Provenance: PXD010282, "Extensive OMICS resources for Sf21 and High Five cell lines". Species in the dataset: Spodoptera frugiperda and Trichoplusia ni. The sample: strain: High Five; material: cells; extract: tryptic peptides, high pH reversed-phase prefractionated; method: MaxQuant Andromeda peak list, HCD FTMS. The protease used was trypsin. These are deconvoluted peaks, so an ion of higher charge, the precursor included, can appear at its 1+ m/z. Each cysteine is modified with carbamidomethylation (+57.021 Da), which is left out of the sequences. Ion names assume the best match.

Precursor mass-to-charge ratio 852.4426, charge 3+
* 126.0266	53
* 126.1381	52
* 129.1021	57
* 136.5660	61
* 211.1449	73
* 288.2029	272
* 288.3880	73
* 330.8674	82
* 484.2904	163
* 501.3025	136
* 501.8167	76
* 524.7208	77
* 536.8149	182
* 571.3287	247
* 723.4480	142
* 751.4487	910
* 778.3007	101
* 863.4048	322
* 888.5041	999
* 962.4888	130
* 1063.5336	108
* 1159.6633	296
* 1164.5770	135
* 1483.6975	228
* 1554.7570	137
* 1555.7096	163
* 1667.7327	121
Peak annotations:
288.20  y2
863.40  y7
962.49  y8
1063.53  y9
1164.58  y10
1483.70  y13
1554.76  y14
484.29  b4
751.45  b7
888.50  b8
501.30  b9 2+
536.81  b10 2+
1159.66  b11
571.33  b11-H2O 2+
Candidate peptides: {"RVLDAPVHLASMTTTVTETEDLR": 0.99}
PTMs: none | Calculated mass: 2554.3061 Da | Precursor mass error: -0.1 ppm | Explained intensity: 79% | Cleavages seen: 11 of 22 | Protein match: ATP-binding cassette sub-family F member 3 (LOC113504503, A0A7E5WR56) | Protein's organism: Trichoplusia ni | Measured neutral mass: 2554.306 Da | Order not fixed by the main ion series: R1-D4, A5-V7, M12-T13, T17-D21, L22-R23